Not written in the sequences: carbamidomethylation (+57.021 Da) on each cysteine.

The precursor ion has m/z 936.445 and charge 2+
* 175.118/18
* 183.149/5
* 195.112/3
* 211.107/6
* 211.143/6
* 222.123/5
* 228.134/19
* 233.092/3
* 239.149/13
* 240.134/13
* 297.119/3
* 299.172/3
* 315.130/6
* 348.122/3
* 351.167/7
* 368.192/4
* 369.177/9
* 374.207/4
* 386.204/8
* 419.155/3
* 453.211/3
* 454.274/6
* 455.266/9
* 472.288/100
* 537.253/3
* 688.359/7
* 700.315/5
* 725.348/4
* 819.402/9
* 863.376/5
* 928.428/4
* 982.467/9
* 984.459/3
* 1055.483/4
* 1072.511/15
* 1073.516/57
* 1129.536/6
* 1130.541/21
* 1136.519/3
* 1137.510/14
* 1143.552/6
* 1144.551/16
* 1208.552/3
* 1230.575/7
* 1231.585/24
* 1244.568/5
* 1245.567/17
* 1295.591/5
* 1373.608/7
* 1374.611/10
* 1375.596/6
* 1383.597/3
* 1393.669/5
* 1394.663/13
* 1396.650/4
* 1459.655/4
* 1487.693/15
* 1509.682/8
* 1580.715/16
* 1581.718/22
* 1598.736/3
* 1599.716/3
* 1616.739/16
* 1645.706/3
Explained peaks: 175.118 [y1+]; 472.288 [y4+]; 688.359 [y6+]; 819.402 [y7+]; 982.467 [y8+]; 1129.536 [y9+]; 1244.568 [y10+]; 1373.608 [y11+]; 386.204 [b3+]; 454.274 [y4-H2O+]; 455.266 [y4-NH3+]; 239.149 [b2-H2O+]; 240.134 [b2-NH3+]; 368.192 [b3-H2O+]; 369.177 [b3-NH3+]; 725.348 [b6-H2O+]; 348.122 [internal MTD]; 1374.611 [y11+ isotope]
Proposed peptides: {"QKELEDFYMTDPISR": 0.99}
PTMs: none | Chemical formula: C82H126N20O28S | Share of listed intensity explained: 37% | Bonds covered: 9 of 14 | Neutral mass: 1870.875 Da | Residues whose order the peaks leave open: Q1-E3, T10-D11, P12-S14

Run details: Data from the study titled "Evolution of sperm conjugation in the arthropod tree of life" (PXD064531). Recorded for this sample: organism: Cuerna striata; material: spermatostyles (pooled from several males); extract: SDS-PAGE gel slice, in-gel tryptic digest; fraction: gel slice 3. Peptides were generated by digestion with trypsin. Instrument of acquisition: Orbitrap Fusion Lumos.